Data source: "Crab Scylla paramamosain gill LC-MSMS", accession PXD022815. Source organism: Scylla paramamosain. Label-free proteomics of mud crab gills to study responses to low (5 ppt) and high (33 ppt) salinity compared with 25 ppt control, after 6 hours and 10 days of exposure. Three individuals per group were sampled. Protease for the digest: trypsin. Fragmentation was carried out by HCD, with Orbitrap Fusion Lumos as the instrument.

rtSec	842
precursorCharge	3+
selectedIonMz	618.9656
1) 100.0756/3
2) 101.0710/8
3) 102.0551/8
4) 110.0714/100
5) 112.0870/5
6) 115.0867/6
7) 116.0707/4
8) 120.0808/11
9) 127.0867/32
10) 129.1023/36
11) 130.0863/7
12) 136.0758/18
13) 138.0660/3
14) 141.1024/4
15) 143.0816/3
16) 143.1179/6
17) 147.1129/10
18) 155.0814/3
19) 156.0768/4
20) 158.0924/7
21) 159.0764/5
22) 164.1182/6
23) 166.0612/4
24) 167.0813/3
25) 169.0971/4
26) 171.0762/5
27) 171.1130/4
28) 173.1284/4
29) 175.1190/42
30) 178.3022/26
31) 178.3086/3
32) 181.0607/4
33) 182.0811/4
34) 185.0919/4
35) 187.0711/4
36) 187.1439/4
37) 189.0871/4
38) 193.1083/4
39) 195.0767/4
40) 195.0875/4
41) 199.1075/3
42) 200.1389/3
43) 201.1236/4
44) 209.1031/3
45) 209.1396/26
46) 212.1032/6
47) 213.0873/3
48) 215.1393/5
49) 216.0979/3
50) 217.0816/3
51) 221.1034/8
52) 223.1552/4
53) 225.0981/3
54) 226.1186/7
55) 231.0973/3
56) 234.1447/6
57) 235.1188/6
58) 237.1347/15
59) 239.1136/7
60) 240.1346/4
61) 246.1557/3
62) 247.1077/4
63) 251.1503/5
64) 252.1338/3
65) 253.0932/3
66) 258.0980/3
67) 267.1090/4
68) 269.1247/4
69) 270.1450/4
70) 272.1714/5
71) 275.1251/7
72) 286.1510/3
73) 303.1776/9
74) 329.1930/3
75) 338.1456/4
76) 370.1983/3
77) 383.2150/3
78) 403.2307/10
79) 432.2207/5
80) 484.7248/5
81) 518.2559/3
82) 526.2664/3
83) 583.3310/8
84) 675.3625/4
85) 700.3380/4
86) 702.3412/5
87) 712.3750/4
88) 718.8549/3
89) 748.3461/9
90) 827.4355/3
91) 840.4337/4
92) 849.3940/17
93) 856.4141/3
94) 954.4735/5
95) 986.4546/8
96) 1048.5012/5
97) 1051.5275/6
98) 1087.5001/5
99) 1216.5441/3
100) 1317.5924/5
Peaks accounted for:
* 102.06 = imm E
* 110.07 = imm H
* 112.09 = imm R-NH3
* 158.09 = y1-NH3
* 175.12 = y1
* 209.14 = a2
* 237.13 = b2
* 286.15 = y2-H2O
* 403.23 = y3
* 484.72 = y8-H2O++
* 518.26 = y4
* 748.35 = y6
* 849.39 = y7
* 986.45 = y8
* 1087.50 = y9
* 1216.54 = y10
* 1317.59 = y11
Peptide: HVSTITETHTTEDVER
Match confidence: 99%
PTMs: none; Molecular formula: C76H123N23O31; Calculated mass: 1853.8755 Da; Error: -0.3 ppm; Explained intensity: 37%; Source protein: Papillote (O3P69_010031, A0AAW0SN52); Organism: Scylla paramamosain; Observed mass: 1853.875 Da